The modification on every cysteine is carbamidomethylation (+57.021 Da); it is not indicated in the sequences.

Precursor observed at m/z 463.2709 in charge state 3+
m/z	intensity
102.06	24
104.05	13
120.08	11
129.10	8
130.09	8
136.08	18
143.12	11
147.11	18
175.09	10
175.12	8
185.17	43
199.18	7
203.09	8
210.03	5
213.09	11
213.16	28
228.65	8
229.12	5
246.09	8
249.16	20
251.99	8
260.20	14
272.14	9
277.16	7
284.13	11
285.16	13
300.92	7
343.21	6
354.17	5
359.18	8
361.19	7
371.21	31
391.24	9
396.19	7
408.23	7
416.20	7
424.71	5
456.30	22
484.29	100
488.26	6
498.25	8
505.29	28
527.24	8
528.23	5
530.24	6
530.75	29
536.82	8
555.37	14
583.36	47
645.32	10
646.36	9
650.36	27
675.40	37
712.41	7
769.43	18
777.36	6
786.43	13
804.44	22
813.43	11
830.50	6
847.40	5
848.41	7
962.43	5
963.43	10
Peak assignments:
102.06  imm E
104.05  imm M
129.10  y1-H2O
130.09  y1-NH3
147.11  y1
185.17  internal VI-CO
213.16  internal VI
229.12  internal VE
246.09  internal NM
260.20  y2
272.14  b2
285.16  internal GIN
343.21  a3
359.18  internal INM
371.21  b3
391.24  y3
416.20  internal GINM
456.30  a4
484.29  b4
488.26  y4-NH3
505.29  y4
555.37  a5
583.36  b5
675.40  y6
712.41  b6
769.43  b7
786.43  y7-H2O
804.44  y7
Putative peptide: DRVIVEGINMIK picked at isotope +1
Confidence: fairly high, 90%
Chemical formula: C60H107N17O18S; Monoisotopic mass: 1385.7701 Da; Backbone bonds with an ion: 10 of 11; Precursor neutral mass: 1386.791 Da (M+1 peak); Order not shown by the fragments: D1-R2

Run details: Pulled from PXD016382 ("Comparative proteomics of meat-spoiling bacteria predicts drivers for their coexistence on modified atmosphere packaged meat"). Recorded for this sample: material: bacterial cells; medium: meat simulation medium; time: exponential growth phase. The peptides come from proteins digested with trypsin. Data were collected with HCD fragmentation on Q Exactive HF-X.